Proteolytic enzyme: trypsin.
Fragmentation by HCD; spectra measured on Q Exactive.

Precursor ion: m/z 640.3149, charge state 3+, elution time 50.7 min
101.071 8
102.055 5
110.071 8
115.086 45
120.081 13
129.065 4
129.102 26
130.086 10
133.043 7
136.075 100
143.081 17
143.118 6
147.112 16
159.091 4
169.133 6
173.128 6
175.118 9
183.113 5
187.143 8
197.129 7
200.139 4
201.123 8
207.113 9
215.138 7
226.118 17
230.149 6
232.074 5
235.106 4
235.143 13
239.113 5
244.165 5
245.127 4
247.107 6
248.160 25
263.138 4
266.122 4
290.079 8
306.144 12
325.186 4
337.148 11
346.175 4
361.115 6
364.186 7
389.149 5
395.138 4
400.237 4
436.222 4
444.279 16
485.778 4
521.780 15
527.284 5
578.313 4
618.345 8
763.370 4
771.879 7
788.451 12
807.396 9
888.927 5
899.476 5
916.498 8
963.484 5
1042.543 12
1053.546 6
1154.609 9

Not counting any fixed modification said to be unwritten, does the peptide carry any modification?
Yes. Mods: carbamylation on the N-terminus and carbamidomethylation on C4.

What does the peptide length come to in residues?
Residues: 17.

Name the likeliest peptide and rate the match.
[+43.0058]-VYAC[+57.0215]EVTHQGLSSPVTK
Posterior probability: 85%

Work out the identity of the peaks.
Imm-Y 136.075
a_1 115.086
y_1-H2O 129.102
y_2 248.160
b_1 143.081
y_4 444.279
y_1 147.112
b_2 306.144
y_8 788.451
y_1-NH3 130.086
internal YA-CO 207.113
y_15++ 807.396
y_11 1154.609
y_6 618.345
Imm-H 110.071
Imm-Q 101.071
internal VT 201.123
internal C[+57.0215]E 290.079
y_9 916.498
Imm-C(cam) 133.043
internal PV 197.129
y_14++ 771.879
internal AC[+57.0215]E 361.115
internal PV-CO 169.133
y_2-H2O 230.149
internal VT-CO 173.128
internal TH 239.113
Imm-E 102.055
internal AC[+57.0215] 232.074
internal VT-H2O 183.113
y_10++ 527.284
internal C[+57.0215]EV 389.149
y_16++ 888.927
y_9-NH3 899.476
y_14-NH3++ 763.370
internal YA 235.106
internal YAC[+57.0215] 395.138
internal HQ 266.122